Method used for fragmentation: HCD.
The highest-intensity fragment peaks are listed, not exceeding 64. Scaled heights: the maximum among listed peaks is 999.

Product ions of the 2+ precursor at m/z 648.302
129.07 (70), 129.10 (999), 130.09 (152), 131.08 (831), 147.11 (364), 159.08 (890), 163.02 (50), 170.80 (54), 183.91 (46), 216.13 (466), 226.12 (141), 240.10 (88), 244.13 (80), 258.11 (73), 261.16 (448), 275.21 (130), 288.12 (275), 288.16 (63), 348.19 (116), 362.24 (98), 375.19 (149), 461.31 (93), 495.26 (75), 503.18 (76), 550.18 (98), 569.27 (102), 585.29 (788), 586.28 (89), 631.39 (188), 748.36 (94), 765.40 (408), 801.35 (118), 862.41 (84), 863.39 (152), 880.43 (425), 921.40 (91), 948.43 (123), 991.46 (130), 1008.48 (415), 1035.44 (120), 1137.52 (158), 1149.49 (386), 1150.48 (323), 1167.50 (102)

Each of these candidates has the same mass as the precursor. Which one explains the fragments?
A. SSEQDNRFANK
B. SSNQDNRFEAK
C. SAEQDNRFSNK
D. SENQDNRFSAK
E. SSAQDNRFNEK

C
Ion matches (b and y): 4 for A, 2 for B, 15 for C, 2 for D and 2 for E.

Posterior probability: 99%
Interpreted peaks: y1-18 129.10 | y1-17 130.09 | a2 131.08 | y1 147.11 | b2 159.08 | int. EQ-18 240.10 | y2-17 244.13 | int. EQ 258.11 | y2 261.16 | b3 288.12 | y3 348.19 | y4 495.26 | y9^2+ 569.27 | y6-17 748.36 | y6 765.40 | b7 801.35 | y7-18 862.41 | y7-17 863.39 | y7 880.43 | b8 948.43 | y8-17 991.46 | y8 1008.48 | b9 1035.44 | y9 1137.52 | b10 1149.49